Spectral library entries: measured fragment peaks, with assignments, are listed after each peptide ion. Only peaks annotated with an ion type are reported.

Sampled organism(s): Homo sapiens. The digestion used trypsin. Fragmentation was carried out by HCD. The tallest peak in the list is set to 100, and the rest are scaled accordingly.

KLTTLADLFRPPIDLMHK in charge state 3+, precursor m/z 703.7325
120.081 25 F immonium
129.102 100 y1-H2O
130.086 13 y1-NH3
147.112 14 y1
185.128 7 int. LA
187.143 13 int. LT-CO
215.139 9 int. LT
224.175 7 b2-H2O
225.159 7 b2-NH3
242.186 15 b2
266.160 22 y2-H2O
284.171 38 y2
343.233 6 b3
415.210 7 y3
423.221 6 int. PPID
528.295 16 y4
580.341 6 b10(2+)
683.884 15 y11(2+)
697.730 15 p-H2O(3+)
741.402 7 y12(2+)
743.428 9 b7
776.918 18 y13(2+)
791.456 13 b14(2+)
833.460 11 y14(2+)
833.963 15 y14(2+) isotope
839.480 11 b8-NH3
847.988 15 b15(2+)
883.981 17 y15(2+)
884.482 21 y15(2+) isotope
913.512 8 b16(2+)
925.507 10 y16-H2O(2+)
926.003 16 y16-H2O(2+) isotope
932.499 6 y8-H2O
934.505 65 y16(2+)
950.512 21 y8
982.041 10 b17(2+)
991.047 22 y17(2+)
991.550 34 y17(2+) isotope
Est. probability: 0.99

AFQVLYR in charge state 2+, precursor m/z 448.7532
120.081 100 F immonium
136.076 6 Y immonium
158.092 3 y1-NH3
175.119 21 y1
191.118 62 a2
200.139 6 int. QV-CO
219.113 15 b2
228.134 2 int. QV
276.134 8 int. FQ
321.155 8 y2-NH3
338.183 23 y2
341.216 3 int. QVL
347.171 9 b3
404.723 2 y6-NH3(2+)
434.239 2 y3-NH3
451.267 39 y3
550.335 75 y4
661.368 28 y5-NH3
678.394 99 y5
825.463 2 y6
Est. probability: 0.99

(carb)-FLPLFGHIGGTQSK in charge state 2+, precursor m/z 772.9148
120.081 96 F immonium
129.102 34 y1-H2O
130.086 15 y1-NH3
147.113 26 y1
163.086 42 a1
171.112 12 int. IG
183.149 39 int. LP-CO
191.081 70 b1
211.143 38 int. LP
228.133 11 int. IGG
233.164 6 int. LF-CO
234.144 16 y2
261.158 7 int. LF
304.165 26 b2
358.211 7 int. PLF
401.219 10 b3
463.249 5 y4
516.265 21 y10(2+)
552.292 17 int. PLFGH
572.812 7 y11(2+)
577.292 40 y6
612.326 13 y12-H2O(2+)
621.332 100 y12(2+)
665.375 19 int. PLFGHI
677.878 5 y13(2+)
690.376 25 y7
827.432 16 y8
884.460 45 y9
1013.523 6 y10-H2O
1031.523 44 y10
1144.599 15 y11
1224.647 5 y12-NH3
1241.664 71 y12
Est. probability: 0.99